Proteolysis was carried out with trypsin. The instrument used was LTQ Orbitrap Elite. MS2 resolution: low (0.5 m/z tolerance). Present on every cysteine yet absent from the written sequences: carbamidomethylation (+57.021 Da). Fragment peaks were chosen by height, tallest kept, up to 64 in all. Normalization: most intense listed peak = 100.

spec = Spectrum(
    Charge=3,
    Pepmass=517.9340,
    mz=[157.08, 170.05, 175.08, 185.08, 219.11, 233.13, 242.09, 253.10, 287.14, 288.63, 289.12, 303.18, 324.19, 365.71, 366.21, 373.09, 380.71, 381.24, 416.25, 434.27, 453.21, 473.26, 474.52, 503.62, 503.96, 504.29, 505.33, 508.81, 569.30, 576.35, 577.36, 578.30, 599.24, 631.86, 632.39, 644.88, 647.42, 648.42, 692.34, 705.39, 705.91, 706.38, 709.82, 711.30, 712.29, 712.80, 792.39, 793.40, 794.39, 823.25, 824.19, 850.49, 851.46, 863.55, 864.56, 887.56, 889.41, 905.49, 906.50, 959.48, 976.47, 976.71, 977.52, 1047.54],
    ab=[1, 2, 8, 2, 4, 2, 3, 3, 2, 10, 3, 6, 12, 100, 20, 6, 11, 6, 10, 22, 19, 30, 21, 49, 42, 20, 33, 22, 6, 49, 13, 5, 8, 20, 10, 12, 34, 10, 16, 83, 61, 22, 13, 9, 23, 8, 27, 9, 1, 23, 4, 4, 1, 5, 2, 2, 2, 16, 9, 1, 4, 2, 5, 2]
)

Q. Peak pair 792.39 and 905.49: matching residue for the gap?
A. The spacing comes out at 113.10. That corresponds to leucine or isoleucine (L/I), residue mass 113.08.

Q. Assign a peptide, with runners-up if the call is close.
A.
1) (carb)-VFGRCELAAAMKR, probability 85%

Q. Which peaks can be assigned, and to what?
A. 175.08 -> y1, 253.10 -> y4(2+), 288.63 -> y5(2+), 303.18 -> y2, 324.19 -> y6(2+), 380.71 -> y7(2+), 416.25 -> y3-18, 434.27 -> y3, 453.21 -> b7(2+), 505.33 -> y4, 576.35 -> y5, 577.36 -> y5 M+1, 631.86 -> y11(2+), 647.42 -> y6, 648.42 -> y6 M+1, 705.39 -> y12(2+), 792.39 -> b6, 793.40 -> b6 M+1, 905.49 -> b7, 906.50 -> b7 M+1, 976.47 -> b8, 1047.54 -> b9

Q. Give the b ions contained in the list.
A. b6, b7, b8 and b9.

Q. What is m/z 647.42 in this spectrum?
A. mz=647.42; ion=y6; description=the last 6 residues (AAAMKR), charge 1+

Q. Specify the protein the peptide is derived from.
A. Lysozyme C (LYZ, P00698, Gallus gallus), residues 20 to 32.

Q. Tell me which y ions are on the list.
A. y1, y2, y3, y4, y5, y6, y7, y11 and y12.